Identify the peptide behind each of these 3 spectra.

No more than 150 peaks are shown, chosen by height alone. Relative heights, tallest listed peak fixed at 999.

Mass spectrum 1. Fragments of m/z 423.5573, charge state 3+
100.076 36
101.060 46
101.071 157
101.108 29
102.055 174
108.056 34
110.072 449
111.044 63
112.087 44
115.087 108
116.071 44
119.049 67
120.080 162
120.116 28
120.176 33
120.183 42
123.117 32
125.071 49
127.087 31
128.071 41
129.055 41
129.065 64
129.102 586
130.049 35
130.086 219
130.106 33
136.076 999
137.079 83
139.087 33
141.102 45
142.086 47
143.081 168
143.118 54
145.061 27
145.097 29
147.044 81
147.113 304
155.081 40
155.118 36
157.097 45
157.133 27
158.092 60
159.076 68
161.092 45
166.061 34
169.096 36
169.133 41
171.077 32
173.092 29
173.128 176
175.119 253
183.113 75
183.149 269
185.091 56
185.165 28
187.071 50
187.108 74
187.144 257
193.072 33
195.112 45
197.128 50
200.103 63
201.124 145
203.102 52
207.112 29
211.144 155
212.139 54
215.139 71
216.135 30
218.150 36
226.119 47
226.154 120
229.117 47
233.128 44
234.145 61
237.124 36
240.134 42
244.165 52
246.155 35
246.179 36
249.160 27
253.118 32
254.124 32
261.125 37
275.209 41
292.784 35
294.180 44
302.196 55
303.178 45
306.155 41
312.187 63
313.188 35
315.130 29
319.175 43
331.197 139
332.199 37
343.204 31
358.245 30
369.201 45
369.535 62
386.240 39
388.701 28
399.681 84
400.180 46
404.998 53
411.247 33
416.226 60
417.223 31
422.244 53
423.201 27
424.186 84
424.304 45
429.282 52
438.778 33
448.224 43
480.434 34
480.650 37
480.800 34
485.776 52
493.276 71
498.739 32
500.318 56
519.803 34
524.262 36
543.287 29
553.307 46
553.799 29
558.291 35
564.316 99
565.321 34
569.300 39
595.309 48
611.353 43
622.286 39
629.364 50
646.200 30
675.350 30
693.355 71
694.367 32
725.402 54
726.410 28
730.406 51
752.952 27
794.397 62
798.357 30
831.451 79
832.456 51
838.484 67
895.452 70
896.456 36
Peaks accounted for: 147.113: y(1) | 275.209: y(2) | 493.276: y(4) | 564.316: y(5) | 693.355: y(6) | 794.397: y(7) | 895.452: y(8) | 448.224: y(8)++ | 553.307: y(10)++ | 369.201: y(10)+++ | 261.125: b(2) | 129.102: y(1)-H2O | 130.086: y(1)-NH3 | 358.245: y(3)-CH4SO | 429.282: y(4)-CH4SO | 500.318: y(5)-CH4SO | 629.364: y(6)-CH4SO | 675.350: y(6)-H2O | 730.406: y(7)-CH4SO | 388.701: y(7)-H2O++ | 831.451: y(8)-CH4SO | 558.291: b(5)-H2O | 233.128: a(2) | 101.108: immonium K | 102.055: immonium E | 136.076: immonium Y | 130.106: y(1)-H2O isotope | 137.079: immonium Y isotope | 565.321: y(5) isotope | 832.456: y(8)-CH4SO isotope | 896.456: y(8) isotope
Interpretation: YPLTTEAAM[Oxidation]KK (99%)
Chemical formula: C56H93N13O18S; Cleavages seen: 9 of 10

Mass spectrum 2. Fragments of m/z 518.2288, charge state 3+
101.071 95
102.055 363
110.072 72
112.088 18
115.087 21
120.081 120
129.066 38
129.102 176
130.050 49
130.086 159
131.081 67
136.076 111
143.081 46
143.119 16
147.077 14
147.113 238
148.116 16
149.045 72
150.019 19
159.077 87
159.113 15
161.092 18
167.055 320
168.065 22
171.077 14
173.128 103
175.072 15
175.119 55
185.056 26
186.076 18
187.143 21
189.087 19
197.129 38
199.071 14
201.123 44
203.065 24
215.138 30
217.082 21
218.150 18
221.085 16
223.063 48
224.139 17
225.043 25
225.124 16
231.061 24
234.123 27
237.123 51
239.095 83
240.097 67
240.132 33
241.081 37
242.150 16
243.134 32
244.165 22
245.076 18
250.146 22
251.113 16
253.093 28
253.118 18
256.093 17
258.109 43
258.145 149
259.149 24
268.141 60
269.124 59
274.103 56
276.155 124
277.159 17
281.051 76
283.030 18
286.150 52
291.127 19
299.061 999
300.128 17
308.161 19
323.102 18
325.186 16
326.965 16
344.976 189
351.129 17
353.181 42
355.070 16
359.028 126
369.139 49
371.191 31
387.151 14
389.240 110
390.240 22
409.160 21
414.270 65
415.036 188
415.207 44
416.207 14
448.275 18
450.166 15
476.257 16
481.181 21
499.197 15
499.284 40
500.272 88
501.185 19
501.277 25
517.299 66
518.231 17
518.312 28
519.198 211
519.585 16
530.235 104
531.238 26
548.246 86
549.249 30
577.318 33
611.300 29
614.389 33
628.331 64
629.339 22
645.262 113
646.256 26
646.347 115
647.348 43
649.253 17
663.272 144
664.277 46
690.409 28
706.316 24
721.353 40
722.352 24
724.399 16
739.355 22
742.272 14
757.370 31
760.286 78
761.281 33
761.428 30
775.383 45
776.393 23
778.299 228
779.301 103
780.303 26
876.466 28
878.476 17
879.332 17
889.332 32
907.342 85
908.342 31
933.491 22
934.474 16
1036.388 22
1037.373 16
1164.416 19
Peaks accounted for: 147.113: y(1) | 276.155: y(2) | 389.240: y(3) | 775.383: y(6) | 286.150: b(2) | 548.246: b(4) | 663.272: b(5) | 778.299: b(6) | 907.342: b(7) | 1036.388: b(8) | 129.102: y(1)-H2O | 130.086: y(1)-NH3 | 258.145: y(2)-H2O | 499.284: y(4)-H2O | 500.272: y(4)-NH3 | 250.146: y(4)-H2O++ | 628.331: y(5)-H2O | 757.370: y(6)-H2O | 268.141: b(2)-H2O | 269.124: b(2)-NH3 | 415.207: b(3)-H2O | 530.235: b(4)-H2O | 645.262: b(5)-H2O | 760.286: b(6)-H2O | 889.332: b(7)-H2O | 102.055: a(1) | 518.231: parent+++ | 353.181: internal-EQL-H2O | 369.139: internal-EEQ-H2O | 371.191: internal-EQL | 387.151: internal-EEQ | 101.071: immonium Q | 112.088: immonium R-NH3 | 120.081: immonium F | 148.116: y(1) isotope | 259.149: y(2)-H2O isotope | 277.159: y(2) isotope | 390.240: y(3) isotope | 416.207: b(3)-H2O isotope | 501.277: y(4)-NH3 isotope | 531.238: b(4)-H2O isotope | 549.249: b(4) isotope | 629.339: y(5)-H2O isotope | 664.277: b(5) isotope | 776.393: y(6) isotope | 779.301: b(6) isotope | 780.303: b(6) 2nd isotope | 908.342: b(7) isotope
Interpretation: ERFDDDEEQLEK (99%)
Chemical formula: C64H97N17O28; Cleavages seen: 9 of 11

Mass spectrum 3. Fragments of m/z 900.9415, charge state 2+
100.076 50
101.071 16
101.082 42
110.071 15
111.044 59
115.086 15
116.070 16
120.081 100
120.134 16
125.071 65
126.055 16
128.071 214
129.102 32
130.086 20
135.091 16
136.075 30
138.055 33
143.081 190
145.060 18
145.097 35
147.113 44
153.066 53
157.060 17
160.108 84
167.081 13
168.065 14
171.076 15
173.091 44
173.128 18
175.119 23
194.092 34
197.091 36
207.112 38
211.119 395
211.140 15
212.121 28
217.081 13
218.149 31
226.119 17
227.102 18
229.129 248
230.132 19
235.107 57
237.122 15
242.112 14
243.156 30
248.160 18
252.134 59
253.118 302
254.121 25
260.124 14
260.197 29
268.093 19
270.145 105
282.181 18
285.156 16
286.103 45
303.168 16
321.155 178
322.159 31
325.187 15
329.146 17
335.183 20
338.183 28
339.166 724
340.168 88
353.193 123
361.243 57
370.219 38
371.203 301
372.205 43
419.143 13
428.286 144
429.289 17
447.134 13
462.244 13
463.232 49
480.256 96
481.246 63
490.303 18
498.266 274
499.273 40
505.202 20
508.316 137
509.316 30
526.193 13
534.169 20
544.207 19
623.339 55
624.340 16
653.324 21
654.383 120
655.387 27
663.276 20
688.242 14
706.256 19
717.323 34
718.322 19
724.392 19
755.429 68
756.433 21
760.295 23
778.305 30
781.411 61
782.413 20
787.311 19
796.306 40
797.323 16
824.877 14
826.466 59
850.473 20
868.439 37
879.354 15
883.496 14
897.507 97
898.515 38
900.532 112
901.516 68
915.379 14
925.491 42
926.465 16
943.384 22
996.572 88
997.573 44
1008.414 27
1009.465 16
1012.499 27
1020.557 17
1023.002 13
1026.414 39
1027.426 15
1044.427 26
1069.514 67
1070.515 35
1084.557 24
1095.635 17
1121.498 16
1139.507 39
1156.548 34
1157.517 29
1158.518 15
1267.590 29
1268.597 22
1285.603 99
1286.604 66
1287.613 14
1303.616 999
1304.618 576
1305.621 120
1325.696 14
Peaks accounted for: 147.113: y(1) | 218.149: y(2) | 428.286: y(4) | 654.383: y(6) | 755.429: y(7) | 826.466: y(8) | 897.507: y(9) | 996.572: y(10) | 1095.635: y(11) | 1325.696: y(13) | 173.091: b(2) | 260.124: b(3) | 706.256: b(7) | 129.102: y(1)-H2O | 130.086: y(1)-NH3 | 242.112: b(3)-H2O | 329.146: b(4)-H2O | 688.242: b(7)-H2O | 787.311: b(8)-H2O | 145.097: a(2) | 429.289: y(4) isotope | 655.387: y(6) isotope | 756.433: y(7) isotope | 898.515: y(9) isotope | 997.573: y(10) isotope
Interpretation: TASSEDDVVAATPEPIAK (90%)
Chemical formula: C76H125N19O31; Cleavages seen: 12 of 17

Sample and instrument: Material from Drosophila melanogaster was analysed. Digestion enzyme: trypsin. Fragmentation: HCD; instrument: Q Exactive.